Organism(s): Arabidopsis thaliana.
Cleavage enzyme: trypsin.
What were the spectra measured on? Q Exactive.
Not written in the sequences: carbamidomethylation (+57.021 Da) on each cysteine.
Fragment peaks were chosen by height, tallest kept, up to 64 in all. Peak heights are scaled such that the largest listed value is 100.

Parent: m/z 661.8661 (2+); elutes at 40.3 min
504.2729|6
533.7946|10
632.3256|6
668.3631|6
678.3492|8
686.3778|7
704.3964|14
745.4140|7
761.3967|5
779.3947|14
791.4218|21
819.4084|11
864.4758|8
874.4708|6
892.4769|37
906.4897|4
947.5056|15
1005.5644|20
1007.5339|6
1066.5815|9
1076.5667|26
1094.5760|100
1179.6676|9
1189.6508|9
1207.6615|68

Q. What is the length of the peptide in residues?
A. It contains 12 residues.

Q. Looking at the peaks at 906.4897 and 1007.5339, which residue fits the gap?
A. The peaks are 101.0442 apart, matching threonine (T) with residue mass 101.0477.

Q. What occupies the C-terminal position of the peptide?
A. Proline (P).

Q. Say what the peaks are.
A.
b5+: 504.2729
b7-H2O+: 686.3778
b7+: 704.3964
a8+: 791.4218
b8+: 819.4084
y8+: 906.4897
b9+: 947.5056
y9+: 1007.5339
a10+: 1066.5815
b10-H2O+: 1076.5667
b10+: 1094.5760
a11+: 1179.6676
b11-H2O+: 1189.6508
b11+: 1207.6615

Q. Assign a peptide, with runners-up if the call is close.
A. TTLTSSLDKFLP - 0.99

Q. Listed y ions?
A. y8 and y9.

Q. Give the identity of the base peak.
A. The identity of the m/z 1094.5760 peak is b10+: the first 10 residues (TTLTSSLDKF), charge 1+.

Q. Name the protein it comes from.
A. Thioredoxin M2, chloroplastic (TRXM2, Q9SEU8), residues 175 to 186; the same sequence is also encoded elsewhere (other genes: 4).